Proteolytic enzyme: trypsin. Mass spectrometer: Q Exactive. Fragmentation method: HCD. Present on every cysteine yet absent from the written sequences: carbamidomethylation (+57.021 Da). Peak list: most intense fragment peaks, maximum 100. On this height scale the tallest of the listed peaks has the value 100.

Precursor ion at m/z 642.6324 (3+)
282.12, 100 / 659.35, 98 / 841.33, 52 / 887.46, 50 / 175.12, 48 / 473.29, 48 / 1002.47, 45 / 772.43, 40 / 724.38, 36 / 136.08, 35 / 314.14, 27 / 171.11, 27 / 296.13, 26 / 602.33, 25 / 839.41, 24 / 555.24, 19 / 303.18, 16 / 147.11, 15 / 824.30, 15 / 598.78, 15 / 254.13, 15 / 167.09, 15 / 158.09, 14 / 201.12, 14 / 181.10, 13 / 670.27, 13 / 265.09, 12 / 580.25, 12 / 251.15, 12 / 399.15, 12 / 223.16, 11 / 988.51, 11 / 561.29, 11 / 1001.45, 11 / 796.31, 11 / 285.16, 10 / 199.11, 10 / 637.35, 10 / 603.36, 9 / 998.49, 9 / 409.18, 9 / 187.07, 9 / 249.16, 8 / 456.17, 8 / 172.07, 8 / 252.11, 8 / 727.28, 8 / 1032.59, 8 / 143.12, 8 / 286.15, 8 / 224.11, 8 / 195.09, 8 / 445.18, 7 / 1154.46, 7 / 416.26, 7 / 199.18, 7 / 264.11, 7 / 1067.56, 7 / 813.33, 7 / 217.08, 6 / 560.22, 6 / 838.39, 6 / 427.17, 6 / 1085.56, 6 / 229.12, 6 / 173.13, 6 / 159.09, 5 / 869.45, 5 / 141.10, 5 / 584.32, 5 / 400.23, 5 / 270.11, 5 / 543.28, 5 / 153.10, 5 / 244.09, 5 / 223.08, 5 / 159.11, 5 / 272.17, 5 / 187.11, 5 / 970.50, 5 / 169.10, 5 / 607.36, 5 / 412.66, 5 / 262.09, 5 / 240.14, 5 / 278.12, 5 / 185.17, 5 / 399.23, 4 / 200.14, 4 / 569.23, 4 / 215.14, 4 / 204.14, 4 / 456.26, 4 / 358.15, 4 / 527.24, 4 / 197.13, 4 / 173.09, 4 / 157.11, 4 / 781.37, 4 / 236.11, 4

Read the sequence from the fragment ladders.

Charge 3+ and m/z 642.6324 put the neutral mass of the precursor at 1924.875 Da.

y ladder, read from the C-terminal end, beginning with water plus a proton (19.018):
y1 175.12: +156.10 = R
y? 303.18: +128.06 = a gap that could be Q, or A + G
y? 416.26: +113.08 = L/I
y? 473.29: +57.03 = G
y? 602.33: +129.04 = E
y? 659.35: +57.02 = G
y? 772.43: +113.08 = L/I
y? 887.46: +115.03 = D
y? 988.51: +101.05 = T
y? 1085.56: +97.05 = P
MH+ exceeds the last y ion by 840.32, corresponding to a gap, not read here

b series read N-terminus first; origin at a proton (1.007):
b2 262.09: +261.08 = a gap that could be C(+57.02) + T, or M(+15.99) + N
b3 399.15: +137.06 = H
b4 456.17: +57.02 = G
b5 555.24: +99.07 = V
b6 670.27: +115.03 = D
b7 727.28: +57.01 = G
b8 841.33: +114.05 = N
b? 1154.46: +313.13 = a gap, not read here

Putting the steps together: [gap 261.08]HGVDGNPTDLGEGL[gap 128.06]R. This is not a full sequence. L = Leu or Ile.

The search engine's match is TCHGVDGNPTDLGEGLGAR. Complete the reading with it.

261.08 = TC(+57.02) (calculated 261.078)
128.06 = GA (calculated 128.059)
Calculated mass 1924.870 Da; observed 1924.875 Da.

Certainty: very strong
Ion assignments:
175.12,y1
303.18,y3
416.26,y4
473.29,y5
602.33,y6
659.35,y7
772.43,y8
887.46,y9
988.51,y10
1085.56,y11
543.28,y11^2+
262.09,b2
399.15,b3
456.17,b4
555.24,b5
670.27,b6
727.28,b7
841.33,b8
1154.46,b11
157.11,y1-18
158.09,y1-17
286.15,y3-17
456.26,y5-17
584.32,y6-18
869.45,y9-18
970.50,y10-18
1067.56,y11-18
824.30,b8-17
412.66,b8-17^2+
527.24,a5
813.33,a8
143.12,internal LG-28
167.09,internal HG-28
171.11,internal LG
172.07,internal GN
181.10,internal PT-18
187.07,internal GE
195.09,internal HG
199.11,internal PT
201.12,internal DL-28
217.08,internal TD
229.12,internal DL
244.09,internal GEG
296.13,internal PTD-18
314.14,internal PTD